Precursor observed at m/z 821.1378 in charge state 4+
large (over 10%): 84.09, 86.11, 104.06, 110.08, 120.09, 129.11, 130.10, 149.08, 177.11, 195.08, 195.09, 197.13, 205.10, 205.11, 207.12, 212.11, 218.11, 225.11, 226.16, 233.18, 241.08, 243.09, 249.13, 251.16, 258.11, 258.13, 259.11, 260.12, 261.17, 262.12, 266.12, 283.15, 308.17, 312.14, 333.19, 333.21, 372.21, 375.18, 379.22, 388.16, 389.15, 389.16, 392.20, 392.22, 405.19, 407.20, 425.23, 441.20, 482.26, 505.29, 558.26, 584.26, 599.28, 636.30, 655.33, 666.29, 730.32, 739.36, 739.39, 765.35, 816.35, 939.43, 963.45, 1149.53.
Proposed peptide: MQEFLGFGVVGNFAGHLEQAGESHSFINMK (90%)
Elemental formula: C147H217N39O43S2; Mass error: -6.5 ppm; Explained intensity: 30%; Backbone bonds with an ion: 8 of 29; Neutral mass: 3280.522 Da
Peak labels: [(392.20, "y3"), (505.29, "y4"), (739.39, "y6"), (963.45, "y8"), (482.26, "y8++"), (1149.53, "y10"), (739.36, "y13++"), (260.12, "b2"), (389.15, "b3"), (375.18, "y3-NH3"), (666.29, "y12-NH3++"), (730.32, "y13-H2O++"), (243.09, "b2-NH3"), (258.11, "int. AGE"), (262.12, "int. GFG"), (308.17, "int. GHL"), (379.22, "int. AGHL")]

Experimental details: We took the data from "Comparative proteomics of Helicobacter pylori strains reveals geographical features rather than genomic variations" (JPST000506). Sample details: organism: Helicobacter pylori. Proteolysis was carried out with trypsin.